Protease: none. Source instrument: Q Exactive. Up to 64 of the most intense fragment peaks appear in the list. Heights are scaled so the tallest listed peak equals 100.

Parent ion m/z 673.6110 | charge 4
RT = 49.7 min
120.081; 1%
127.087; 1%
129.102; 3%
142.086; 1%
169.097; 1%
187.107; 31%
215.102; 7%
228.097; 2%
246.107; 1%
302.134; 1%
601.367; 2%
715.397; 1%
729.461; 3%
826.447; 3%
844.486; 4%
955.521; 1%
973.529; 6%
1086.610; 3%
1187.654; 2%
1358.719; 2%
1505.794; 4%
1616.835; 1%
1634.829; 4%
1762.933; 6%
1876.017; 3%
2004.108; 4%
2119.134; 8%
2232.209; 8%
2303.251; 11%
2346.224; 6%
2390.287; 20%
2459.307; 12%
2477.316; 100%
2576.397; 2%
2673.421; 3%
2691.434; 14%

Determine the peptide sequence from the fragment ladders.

For precursor m/z 673.6110 and charge 4+: neutral mass 2690.415 Da.

Start at 19.018 (water plus a proton) and follow the y series from the C-terminus:
y ion 601.367: +582.349 = residues left unassigned
y ion 729.461: +128.094 = K
y ion 844.486: +115.025 = D
y ion 973.529: +129.043 = E
y ion 1086.610: +113.081 = L/I
y ion 1187.654: +101.044 = T
y ion 1358.719: +171.065 = a gap, perhaps G + N
y ion 1505.794: +147.075 = F
y ion 1634.829: +129.035 = E
y ion 1762.933: +128.104 = K
y ion 1876.017: +113.084 = L/I
y ion 2004.108: +128.091 = K
y ion 2119.134: +115.026 = D
y ion 2232.209: +113.075 = L/I
y ion 2303.251: +71.042 = A
y ion 2390.287: +87.036 = S
y ion 2477.316: +87.029 = S
y ion 2576.397: +99.081 = V
What is left from the last y ion to MH+: 115.03 = D

b ions, from the N-terminus, starting at a proton (1.007):
b2 215.102: +214.095 = a gap, perhaps D + V
b3 302.134: +87.032 = S

Putting the steps together: DVSSALDKLKEF<gap 171.065>TLEDK<gap 582.349>. This is not a full sequence. Leu and Ile weigh the same, so both are written L.

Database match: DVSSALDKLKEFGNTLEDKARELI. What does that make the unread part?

171.065 = GN (calculated 171.064)
582.349 = ARELI (calculated 582.349)
Total: 2690.413 Da calculated, 2690.415 Da from the precursor.

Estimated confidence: high
Assigned peaks: Imm-F 120.081; a2 187.107; b2 215.102; internal-SSA-18 228.097; internal-SSA 246.107; b3 302.134; y5 601.367; y6 729.461; y22(3+) 826.447; y7 844.486; y8-18 955.521; y8 973.529; y9 1086.610; y10 1187.654; y12 1358.719; y13 1505.794; y14-18 1616.835; y14 1634.829; y15 1762.933; y16 1876.017; y17 2004.108; y18 2119.134; y19 2232.209; y20 2303.251; y21 2390.287; y22-18 2459.307; y22 2477.316; y23 2576.397